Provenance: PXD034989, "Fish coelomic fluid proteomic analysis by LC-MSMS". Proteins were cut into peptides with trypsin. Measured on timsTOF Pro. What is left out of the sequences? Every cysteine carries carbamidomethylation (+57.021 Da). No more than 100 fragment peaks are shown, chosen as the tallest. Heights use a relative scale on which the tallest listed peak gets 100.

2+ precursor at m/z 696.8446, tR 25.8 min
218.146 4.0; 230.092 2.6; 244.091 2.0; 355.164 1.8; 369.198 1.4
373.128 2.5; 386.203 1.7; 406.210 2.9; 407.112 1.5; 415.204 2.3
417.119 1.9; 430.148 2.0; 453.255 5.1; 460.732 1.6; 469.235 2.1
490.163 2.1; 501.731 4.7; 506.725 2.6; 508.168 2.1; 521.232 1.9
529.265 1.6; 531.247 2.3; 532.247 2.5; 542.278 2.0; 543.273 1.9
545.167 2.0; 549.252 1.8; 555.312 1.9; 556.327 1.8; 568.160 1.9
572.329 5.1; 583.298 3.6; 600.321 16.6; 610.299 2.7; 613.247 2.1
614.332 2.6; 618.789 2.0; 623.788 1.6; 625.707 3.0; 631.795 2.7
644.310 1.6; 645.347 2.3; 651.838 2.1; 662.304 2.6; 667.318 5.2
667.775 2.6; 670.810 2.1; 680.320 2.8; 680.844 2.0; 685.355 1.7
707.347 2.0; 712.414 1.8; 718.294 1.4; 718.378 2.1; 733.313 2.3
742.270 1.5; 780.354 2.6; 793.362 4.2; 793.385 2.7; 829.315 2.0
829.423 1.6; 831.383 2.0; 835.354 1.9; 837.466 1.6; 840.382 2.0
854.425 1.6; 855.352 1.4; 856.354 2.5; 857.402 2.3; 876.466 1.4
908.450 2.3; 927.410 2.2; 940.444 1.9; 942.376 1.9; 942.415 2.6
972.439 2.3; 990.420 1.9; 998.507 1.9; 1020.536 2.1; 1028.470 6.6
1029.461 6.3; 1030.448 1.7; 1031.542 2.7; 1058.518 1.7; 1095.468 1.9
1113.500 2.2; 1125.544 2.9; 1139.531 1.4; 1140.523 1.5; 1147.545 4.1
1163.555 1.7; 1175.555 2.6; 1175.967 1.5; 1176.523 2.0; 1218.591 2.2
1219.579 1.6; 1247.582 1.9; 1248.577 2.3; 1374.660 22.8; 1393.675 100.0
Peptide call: RPAQFPCNGFAK (prob. 99%)
Monoisotopic mass: 1391.6768 Da; Share of listed intensity explained: 17%; Bonds covered: 8 of 11; Precursor neutral mass: 1391.675 Da; Residues whose order the peaks leave open: A3-Q4, P6-C7, N8-G9
What each peak is: 218.146 y2, 453.255 b4, 572.329 a5, 583.298 b5-17, 600.321 b5, 618.789 y11(2+), 623.788 b11(2+), 793.362 y7, 840.382 b7-17, 857.402 b7, 940.444 y8, 1028.470 b9, 1139.531 y10, 1147.545 a10, 1175.555 b10